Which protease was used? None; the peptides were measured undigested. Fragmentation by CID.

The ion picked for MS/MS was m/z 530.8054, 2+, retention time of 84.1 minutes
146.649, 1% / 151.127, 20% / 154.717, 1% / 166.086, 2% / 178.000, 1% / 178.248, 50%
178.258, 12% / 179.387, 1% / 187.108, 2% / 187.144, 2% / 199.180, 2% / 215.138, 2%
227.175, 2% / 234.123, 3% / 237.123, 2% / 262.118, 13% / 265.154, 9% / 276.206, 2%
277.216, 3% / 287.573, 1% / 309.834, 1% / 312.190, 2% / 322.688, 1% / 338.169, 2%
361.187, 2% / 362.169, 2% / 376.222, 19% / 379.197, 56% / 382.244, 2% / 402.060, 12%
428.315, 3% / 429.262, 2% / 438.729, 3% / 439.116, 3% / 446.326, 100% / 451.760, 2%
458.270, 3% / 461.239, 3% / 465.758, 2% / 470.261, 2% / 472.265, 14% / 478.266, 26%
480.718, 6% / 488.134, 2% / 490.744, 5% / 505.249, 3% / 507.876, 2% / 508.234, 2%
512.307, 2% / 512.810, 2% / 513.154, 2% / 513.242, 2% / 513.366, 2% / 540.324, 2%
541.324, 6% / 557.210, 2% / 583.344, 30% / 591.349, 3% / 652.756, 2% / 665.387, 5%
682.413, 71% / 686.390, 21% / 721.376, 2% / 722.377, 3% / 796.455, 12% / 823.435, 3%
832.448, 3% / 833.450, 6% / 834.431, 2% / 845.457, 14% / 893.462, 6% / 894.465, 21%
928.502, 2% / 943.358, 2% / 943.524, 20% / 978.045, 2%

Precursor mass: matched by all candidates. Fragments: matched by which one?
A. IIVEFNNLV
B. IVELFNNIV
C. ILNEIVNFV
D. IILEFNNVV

C fits best.

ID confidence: 99%
Fragment ions: 199.180 a2+, 227.175 b2+, 265.154 y2+, 361.187 y3-H2O+, 362.169 y3-NH3+, 379.197 y3+, 461.239 y4-NH3+, 470.261 b4+, 478.266 y4+, 583.344 b5+, 591.349 y5+, 665.387 b6-NH3+, 682.413 b6+, 796.455 b7+, 834.431 y7+, 943.524 b8+